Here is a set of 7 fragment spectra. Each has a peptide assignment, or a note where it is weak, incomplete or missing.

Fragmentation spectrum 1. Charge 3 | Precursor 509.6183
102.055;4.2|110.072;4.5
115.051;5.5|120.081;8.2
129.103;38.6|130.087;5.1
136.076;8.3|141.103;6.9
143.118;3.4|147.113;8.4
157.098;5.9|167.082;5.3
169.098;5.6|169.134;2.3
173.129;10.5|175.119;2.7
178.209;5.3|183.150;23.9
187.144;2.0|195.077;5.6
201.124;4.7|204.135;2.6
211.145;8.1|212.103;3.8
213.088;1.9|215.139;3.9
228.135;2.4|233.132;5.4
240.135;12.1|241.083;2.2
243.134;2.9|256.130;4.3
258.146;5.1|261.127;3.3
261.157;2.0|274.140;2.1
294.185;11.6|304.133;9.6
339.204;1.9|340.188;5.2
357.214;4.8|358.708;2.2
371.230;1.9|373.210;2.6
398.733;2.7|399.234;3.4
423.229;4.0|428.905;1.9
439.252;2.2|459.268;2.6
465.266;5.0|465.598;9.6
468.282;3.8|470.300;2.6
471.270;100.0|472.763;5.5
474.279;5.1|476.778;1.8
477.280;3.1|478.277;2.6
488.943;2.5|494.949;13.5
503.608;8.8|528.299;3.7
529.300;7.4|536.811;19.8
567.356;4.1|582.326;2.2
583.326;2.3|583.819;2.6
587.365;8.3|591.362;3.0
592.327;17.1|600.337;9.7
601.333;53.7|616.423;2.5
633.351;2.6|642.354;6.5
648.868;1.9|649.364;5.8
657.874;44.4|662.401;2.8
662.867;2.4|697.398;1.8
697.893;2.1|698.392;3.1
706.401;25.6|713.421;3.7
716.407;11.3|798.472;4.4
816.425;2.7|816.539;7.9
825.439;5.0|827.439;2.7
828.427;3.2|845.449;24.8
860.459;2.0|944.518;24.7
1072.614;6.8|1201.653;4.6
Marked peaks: y(1) 147.113, y(2) 204.135, y(4) 474.279, y(5) 587.365, y(5) 2+ 294.185, y(6) 716.407, y(6) 2+ 358.708, y(7) 845.449, y(7) 2+ 423.229, y(8) 944.518, y(8) 2+ 472.763, y(9) 1072.614, y(9) 2+ 536.811, y(10) 1201.653, y(10) 2+ 601.333, y(11) 2+ 657.874, y(12) 2+ 706.401, y(12) 3+ 471.270, y(1)-H2O 129.103, y(1)-NH3 130.087, y(6)-H2O 698.392, y(7)-H2O 827.439, y(7)-NH3 828.427, y(9)-NH3 2+ 528.299, y(10)-H2O 2+ 592.327, y(11)-H2O 2+ 648.868, y(11)-NH3 2+ 649.364, y(12)-H2O 2+ 697.398, y(12)-NH3 2+ 697.893, internal EKV-H2O 339.204, internal PIE 340.188, internal EKV 357.214, internal IEK 371.230, internal EIR 399.234, internal PIEK 468.282, internal IEKV 470.300, internal PIEKV 567.356, imm. E 102.055
Candidates: {"(ac)-APIEKVEEIRNGK via the M+2 peak": 0.99}

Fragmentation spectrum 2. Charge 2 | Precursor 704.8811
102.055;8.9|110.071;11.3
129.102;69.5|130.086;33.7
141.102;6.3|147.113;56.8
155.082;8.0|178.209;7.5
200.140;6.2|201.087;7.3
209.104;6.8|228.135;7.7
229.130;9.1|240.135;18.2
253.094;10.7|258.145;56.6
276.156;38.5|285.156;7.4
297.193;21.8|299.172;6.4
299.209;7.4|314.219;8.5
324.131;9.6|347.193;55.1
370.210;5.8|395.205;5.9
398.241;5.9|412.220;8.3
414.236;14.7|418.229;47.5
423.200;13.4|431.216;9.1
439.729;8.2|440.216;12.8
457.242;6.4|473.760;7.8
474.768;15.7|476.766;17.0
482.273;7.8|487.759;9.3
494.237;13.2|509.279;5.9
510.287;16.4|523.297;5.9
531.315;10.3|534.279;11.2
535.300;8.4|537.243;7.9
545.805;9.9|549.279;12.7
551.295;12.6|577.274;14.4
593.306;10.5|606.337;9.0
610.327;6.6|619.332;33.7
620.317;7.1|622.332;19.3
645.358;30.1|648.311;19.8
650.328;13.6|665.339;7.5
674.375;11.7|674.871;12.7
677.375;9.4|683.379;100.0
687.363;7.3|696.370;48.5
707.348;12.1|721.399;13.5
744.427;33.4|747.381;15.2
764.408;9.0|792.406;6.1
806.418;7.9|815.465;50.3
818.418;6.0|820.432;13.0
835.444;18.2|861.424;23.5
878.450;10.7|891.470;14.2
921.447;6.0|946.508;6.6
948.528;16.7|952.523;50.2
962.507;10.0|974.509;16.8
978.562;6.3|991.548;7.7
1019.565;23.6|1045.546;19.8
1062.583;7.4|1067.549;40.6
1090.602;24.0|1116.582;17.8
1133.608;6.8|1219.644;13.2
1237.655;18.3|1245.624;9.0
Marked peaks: no ion series assigned
Candidates: unidentified

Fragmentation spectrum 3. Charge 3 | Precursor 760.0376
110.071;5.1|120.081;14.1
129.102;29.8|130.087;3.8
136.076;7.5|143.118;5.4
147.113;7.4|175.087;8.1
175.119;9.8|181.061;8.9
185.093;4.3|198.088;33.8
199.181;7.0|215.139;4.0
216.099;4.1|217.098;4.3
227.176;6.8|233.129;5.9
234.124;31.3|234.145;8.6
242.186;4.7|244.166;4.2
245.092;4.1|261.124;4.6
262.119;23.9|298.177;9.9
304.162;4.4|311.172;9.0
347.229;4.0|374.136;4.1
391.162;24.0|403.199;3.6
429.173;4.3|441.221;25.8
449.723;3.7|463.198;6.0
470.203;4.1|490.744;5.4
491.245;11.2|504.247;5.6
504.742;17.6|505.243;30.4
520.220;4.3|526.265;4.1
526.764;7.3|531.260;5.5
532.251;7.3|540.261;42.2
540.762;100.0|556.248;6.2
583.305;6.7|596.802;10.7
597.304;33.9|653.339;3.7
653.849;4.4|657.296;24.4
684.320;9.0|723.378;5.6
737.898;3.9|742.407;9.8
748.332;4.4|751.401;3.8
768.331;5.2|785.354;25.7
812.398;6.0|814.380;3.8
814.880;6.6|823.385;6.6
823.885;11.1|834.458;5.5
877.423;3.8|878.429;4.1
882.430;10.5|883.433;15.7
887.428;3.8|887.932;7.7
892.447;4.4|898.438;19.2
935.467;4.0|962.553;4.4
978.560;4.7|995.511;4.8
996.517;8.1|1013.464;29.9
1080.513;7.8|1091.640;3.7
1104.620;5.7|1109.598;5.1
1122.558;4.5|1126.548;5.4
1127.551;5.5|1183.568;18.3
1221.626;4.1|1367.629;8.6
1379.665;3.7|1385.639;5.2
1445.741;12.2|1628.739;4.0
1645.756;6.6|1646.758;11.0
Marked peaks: y(1) 175.119, y(2) 304.162, y(3) 441.221, y(4) 556.248, y(5) 657.296, y(6) 785.354, y(7) 898.438, y(7) 2+ 449.723, y(8) 1013.464, y(9) 1126.548, y(10) 1183.568, y(11) 1385.639, y(13) 1645.756, y(13) 2+ 823.385, y(14) 2+ 887.428, b(2) 262.119, b(3) 391.162, b(4) 504.247, b(11) 1379.665, y(6)-NH3 768.331, y(11)-H2O 1367.629, y(11)-H2O 2+ 684.320, y(13)-NH3 1628.739, y(13)-H2O 2+ 814.380, y(14)-H2O 2+ 878.429, y(15)-NH3 2+ 935.467, b(2)-NH3 245.092, b(3)-NH3 374.136, a(2) 234.124, internal PYW(ox) 463.198, internal PYW(ox)G 520.220, internal PYW(ox)GID 748.332, imm. H 110.071, imm. F 120.081, imm. Y 136.076, b(4) iso1 505.243, y(13)-H2O 2+ iso1 814.880, y(13) 2+ iso1 823.885, y(14) 2+ iso1 887.932, y(9) iso1 1127.551, y(13) iso1 1646.758
Candidates: {"NFEIKPYW(ox)GIDLQTDHER via the M+1 peak": 0.99}

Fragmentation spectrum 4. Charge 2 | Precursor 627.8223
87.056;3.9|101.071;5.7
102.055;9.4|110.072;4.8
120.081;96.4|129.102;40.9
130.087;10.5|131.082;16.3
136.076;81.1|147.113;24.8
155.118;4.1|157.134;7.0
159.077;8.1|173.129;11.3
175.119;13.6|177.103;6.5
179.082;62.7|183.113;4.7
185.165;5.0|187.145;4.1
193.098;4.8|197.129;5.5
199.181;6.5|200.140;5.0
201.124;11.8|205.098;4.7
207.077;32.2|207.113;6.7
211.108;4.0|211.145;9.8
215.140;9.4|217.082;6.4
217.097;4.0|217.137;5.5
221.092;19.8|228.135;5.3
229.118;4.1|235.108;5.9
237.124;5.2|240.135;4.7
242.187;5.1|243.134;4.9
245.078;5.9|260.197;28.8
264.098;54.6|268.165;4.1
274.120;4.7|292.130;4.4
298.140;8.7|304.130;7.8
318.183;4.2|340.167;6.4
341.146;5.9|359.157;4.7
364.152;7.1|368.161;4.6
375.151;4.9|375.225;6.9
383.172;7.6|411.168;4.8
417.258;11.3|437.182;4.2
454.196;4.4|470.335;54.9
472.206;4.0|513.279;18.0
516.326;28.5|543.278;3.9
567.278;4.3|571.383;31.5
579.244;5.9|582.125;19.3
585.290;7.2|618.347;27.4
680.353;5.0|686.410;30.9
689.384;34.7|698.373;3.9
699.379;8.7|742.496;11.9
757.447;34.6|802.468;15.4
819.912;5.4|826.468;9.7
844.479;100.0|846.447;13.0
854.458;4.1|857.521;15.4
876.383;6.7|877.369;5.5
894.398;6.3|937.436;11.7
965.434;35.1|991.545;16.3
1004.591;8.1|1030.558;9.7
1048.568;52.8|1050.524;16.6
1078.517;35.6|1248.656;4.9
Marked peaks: y(1) 147.113, y(2) 260.197, y(4) 470.335, y(5) 571.383, y(6) 686.410, y(7) 757.447, y(8) 844.479, y(9) 991.545, y(10) 1048.568, y(1)-H2O 129.102, y(1)-NH3 130.087, y(2)-H2O 242.187, y(8)-H2O 826.468, y(10)-H2O 1030.558, a(2) 235.108, internal GFS-H2O 274.120, internal GFS 292.130, internal SADT 375.151, imm. F 120.081, imm. Y 136.076
Candidates: {"(ac)-YGFSADTPIIK via the M+1 peak": 0.90}

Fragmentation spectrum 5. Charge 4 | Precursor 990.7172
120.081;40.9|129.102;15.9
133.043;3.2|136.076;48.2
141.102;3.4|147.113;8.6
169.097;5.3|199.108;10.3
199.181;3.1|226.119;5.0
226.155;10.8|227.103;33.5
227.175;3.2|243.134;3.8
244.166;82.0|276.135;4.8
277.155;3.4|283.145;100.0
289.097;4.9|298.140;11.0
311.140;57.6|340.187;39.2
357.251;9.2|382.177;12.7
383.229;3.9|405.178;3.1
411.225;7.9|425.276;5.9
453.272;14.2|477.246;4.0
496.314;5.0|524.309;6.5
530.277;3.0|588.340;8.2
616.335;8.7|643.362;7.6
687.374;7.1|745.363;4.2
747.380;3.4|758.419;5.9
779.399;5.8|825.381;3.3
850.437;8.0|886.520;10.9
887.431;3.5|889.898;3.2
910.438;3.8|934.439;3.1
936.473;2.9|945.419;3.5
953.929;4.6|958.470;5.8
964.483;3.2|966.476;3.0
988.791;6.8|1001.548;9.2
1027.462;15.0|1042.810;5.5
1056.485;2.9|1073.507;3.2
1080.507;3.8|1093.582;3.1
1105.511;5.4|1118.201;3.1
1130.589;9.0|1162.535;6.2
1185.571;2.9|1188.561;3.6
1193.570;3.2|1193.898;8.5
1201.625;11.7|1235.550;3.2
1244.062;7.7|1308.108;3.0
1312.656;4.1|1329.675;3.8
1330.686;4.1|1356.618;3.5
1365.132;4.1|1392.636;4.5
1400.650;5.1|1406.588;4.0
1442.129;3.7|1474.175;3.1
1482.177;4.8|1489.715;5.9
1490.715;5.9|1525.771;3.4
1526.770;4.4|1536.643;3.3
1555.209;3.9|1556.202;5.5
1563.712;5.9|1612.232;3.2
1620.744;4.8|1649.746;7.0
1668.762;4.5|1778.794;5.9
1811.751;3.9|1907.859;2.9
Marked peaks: y(1) 147.113, y(2) 244.166, y(3) 357.251, y(7) 758.419, y(8) 886.520, y(9) 1001.548, y(10) 1130.589, y(11) 1201.625, y(12) 1329.675, y(13) 1489.715, y(13) 2+ 745.363, y(14) 1649.746, y(14) 2+ 825.381, y(15) 1778.794, y(15) 2+ 889.898, y(16) 2+ 953.929, y(17) 2+ 1027.462, y(19) 2+ 1105.511, y(20) 2+ 1162.535, y(21) 2+ 1244.062, y(22) 2+ 1308.108, y(23) 2+ 1365.132, y(24) 2+ 1400.650, y(25) 2+ 1482.177, y(26) 2+ 1563.712, y(26) 3+ 1042.810, y(27) 3+ 1080.507, y(28) 3+ 1118.201, y(30) 3+ 1193.570, b(2) 311.140, b(3) 382.177, y(1)-H2O 129.102, y(2)-H2O 226.155, y(12)-NH3 1312.656, y(16)-NH3 2+ 945.419, y(21)-NH3 2+ 1235.550, y(23)-NH3 2+ 1356.618, y(26)-NH3 2+ 1555.209, a(2) 283.145, internal AP-CO 141.102, internal AP 169.097, internal PE-CO 199.108, internal LL-CO 199.181, internal PE 227.103, internal LL 227.175, internal EL 243.134, internal FQ 276.135, internal LY 277.155, internal C(cam)Q 289.097, internal APE 298.140, internal PEL 340.187, internal FQE 405.178, internal APEL 411.225, internal PELL 453.272, internal YANK 477.246, internal PELLY 616.335, internal PELLYY 779.399, imm. F 120.081, imm. C(cam) 133.043, imm. Y 136.076, y(30) 3+ iso1 1193.898, y(12) iso1 1330.686, y(13) iso1 1490.715
Candidates: {"FYAPELLYYANKYNGVFQEC(cam)C(cam)QAEDKGAC(cam)LLPK": 0.99}

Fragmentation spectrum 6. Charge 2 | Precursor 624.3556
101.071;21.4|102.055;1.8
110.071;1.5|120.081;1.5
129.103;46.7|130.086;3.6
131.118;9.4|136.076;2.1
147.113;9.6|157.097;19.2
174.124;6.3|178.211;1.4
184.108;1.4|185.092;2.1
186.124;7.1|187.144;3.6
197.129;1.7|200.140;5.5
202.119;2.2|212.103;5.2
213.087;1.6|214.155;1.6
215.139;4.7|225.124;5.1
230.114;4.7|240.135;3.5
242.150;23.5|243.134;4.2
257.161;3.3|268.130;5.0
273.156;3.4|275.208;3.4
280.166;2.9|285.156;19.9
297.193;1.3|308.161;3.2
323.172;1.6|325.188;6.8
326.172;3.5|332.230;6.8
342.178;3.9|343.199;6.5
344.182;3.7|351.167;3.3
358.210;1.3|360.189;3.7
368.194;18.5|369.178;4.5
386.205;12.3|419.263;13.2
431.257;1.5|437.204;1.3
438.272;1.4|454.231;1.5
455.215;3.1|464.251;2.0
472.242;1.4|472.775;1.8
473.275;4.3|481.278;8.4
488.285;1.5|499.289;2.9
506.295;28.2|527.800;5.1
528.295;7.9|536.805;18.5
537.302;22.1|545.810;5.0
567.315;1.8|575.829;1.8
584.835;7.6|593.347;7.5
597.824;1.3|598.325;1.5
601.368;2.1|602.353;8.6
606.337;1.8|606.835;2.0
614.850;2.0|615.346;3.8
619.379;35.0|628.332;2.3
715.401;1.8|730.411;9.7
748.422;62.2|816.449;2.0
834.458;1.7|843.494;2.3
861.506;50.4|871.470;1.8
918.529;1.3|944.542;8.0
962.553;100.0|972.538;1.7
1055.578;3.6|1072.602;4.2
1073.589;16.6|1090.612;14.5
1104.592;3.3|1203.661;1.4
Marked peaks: y(1) 147.113, y(2) 275.208, y(3) 332.230, y(4) 419.263, y(5) 506.295, y(6) 619.379, y(7) 748.422, y(8) 861.506, y(8) 2+ 431.257, y(9) 962.553, y(10) 1090.612, y(10) 2+ 545.810, y(1)-H2O 129.103, y(1)-NH3 130.086, y(5)-H2O 488.285, y(6)-H2O 601.368, y(6)-NH3 602.353, y(7)-H2O 730.411, y(8)-H2O 843.494, y(9)-H2O 944.542, y(9)-H2O 2+ 472.775, y(10)-H2O 1072.602, y(10)-NH3 1073.589, y(10)-H2O 2+ 536.805, y(10)-NH3 2+ 537.302, p-NH3 2+ 614.850, internal GK 186.124, internal TL-CO 187.144, internal TL-H2O 197.129, internal QT-CO 202.119, internal QT-H2O 212.103, internal TL 215.139, internal LE-H2O 225.124, internal QT 230.114, internal LE 243.134, internal SGK 273.156, internal QTL-H2O 325.188, internal TLE-H2O 326.172, internal QTL 343.199, internal TLE 344.182, internal SSGK 360.189, internal QTLE 472.242, imm. Q 101.071, imm. E 102.055, y(9)-H2O 2+ iso1 473.275, p-NH3 2+ iso1 615.346
Candidates: {"(ac)-LQTLELSSGKK via the M+2 peak": 0.55, "(ac)-LQ(deam)TLELSSGKK via the M+1 peak": 0.35}

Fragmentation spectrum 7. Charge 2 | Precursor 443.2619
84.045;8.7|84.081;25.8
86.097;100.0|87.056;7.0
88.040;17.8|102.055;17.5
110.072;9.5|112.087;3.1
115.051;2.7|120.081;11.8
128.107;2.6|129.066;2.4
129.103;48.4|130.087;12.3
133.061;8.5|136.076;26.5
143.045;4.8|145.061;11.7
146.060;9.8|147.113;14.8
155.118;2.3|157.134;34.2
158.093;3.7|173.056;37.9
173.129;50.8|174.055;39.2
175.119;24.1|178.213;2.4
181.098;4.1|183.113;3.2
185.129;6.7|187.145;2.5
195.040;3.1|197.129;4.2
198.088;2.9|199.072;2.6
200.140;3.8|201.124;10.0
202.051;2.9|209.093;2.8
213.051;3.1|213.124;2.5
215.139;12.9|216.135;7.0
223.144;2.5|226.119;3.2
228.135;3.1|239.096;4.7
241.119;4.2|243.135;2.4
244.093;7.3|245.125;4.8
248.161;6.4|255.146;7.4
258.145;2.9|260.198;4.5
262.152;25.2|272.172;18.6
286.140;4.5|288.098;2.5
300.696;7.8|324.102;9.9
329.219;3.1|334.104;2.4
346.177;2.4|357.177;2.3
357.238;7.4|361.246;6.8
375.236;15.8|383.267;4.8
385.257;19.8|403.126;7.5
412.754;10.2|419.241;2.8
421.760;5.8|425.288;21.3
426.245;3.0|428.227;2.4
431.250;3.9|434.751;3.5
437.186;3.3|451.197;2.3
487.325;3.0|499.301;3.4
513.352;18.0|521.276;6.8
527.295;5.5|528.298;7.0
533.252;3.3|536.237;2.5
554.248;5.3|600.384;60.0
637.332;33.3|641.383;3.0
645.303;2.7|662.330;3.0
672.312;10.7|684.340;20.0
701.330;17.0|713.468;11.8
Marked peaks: y(1) 175.119, y(2) 272.172, y(3) 385.257, y(4) 513.352, y(5) 600.384, y(5) 2+ 300.696, y(6) 713.468, y(6) 2+ 357.238, y(1)-NH3 158.093, y(2)-NH3 255.146, internal ISK 329.219, imm. E-H2O 84.045, imm. K-NH3 84.081, imm. L/I 86.097, imm. E 102.055, imm. R-NH3 112.087
Candidates: {"(ac)-EISKIPR via the M+1 peak": 0.90}

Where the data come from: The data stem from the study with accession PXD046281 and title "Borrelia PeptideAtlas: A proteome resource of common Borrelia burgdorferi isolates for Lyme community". The sample material stems from Borreliella burgdorferi. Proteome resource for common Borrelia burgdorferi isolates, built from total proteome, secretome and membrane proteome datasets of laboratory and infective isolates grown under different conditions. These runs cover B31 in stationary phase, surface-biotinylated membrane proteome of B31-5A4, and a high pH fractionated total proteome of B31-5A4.